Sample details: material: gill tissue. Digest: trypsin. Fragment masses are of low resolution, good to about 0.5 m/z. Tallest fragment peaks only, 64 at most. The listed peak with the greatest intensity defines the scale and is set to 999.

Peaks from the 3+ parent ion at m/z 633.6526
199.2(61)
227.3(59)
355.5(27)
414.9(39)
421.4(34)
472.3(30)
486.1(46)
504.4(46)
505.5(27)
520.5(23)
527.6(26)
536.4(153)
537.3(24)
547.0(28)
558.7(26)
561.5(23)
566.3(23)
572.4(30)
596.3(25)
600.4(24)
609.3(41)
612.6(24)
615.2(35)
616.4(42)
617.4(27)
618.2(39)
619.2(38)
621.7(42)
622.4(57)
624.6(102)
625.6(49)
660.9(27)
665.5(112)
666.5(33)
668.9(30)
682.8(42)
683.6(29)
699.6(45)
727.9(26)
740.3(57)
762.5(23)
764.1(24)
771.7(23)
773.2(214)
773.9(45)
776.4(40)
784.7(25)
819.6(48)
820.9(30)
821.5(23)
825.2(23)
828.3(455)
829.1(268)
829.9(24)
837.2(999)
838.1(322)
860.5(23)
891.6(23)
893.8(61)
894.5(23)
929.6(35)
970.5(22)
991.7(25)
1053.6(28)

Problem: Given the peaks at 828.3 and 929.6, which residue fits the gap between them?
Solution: The observed gap, 101.3, agrees with the residue mass of threonine (T), 101.0.

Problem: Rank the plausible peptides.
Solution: LIQFHPAYTYEDFVR
Match confidence: 0.99
Next best: none close

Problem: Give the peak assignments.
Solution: {"227.3": "b2+", "355.5": "b3+", "421.4": "y3+", "536.4": "y4+ or b9++", "547.0": "y8++", "665.5": "y5+", "666.5": "y5+ isotope", "699.6": "y11++", "773.2": "y12++", "828.3": "y6+", "829.1": "y6+ isotope", "837.2": "y13++", "929.6": "y7+", "970.5": "b8+"}

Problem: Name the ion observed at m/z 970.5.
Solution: The identity of the m/z 970.5 peak is b8+: the first 8 residues (LIQFHPAY), charge 1+.

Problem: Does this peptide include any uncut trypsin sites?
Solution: No site was missed.